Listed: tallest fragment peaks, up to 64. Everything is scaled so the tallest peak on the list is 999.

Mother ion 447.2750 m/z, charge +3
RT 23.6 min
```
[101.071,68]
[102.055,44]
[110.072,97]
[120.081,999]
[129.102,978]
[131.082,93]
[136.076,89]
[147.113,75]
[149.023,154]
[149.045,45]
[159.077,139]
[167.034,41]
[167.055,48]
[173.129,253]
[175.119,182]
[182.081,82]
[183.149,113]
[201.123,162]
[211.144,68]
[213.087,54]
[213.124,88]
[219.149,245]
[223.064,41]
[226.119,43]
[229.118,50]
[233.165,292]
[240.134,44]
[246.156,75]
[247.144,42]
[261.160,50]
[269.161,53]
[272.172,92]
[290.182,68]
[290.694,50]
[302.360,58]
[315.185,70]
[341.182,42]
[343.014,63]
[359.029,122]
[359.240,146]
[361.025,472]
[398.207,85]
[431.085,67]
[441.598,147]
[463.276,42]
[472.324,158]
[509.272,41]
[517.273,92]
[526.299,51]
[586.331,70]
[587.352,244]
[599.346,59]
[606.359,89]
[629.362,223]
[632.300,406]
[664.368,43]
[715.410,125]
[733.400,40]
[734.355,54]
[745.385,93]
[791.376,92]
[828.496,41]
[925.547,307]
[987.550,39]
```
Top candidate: KGTKPLQDLIAR
How sure: 0.99
Chemical formula: C59H106N18O17
Mass error: +3.6 ppm
Share of listed intensity explained: 20%
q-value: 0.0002
Peptide ends: one end was not made by the enzyme
Order not shown by the fragments: G2-K4
Fragment assignments: 925.547 y8+, 587.352 y5+, 175.119 y1+, 472.324 y4+, 441.598 p-NH3+++, 359.240 y3+, 715.410 y6+, 606.359 y11++, 246.156 y2+, 101.071 immonium Q, 269.161 b3-H2O+, 463.276 y8++, 828.496 y7+

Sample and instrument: organism=Legionella pneumophila. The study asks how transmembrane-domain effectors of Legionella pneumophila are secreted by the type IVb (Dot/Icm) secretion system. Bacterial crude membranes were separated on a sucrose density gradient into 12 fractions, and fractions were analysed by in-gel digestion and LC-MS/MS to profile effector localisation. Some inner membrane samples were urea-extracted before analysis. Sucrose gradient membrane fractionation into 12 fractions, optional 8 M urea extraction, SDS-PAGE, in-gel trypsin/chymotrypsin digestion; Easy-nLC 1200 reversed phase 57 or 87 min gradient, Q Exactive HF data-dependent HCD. The peptides result from digestion with trypsin. MS/MS fragmentation: HCD.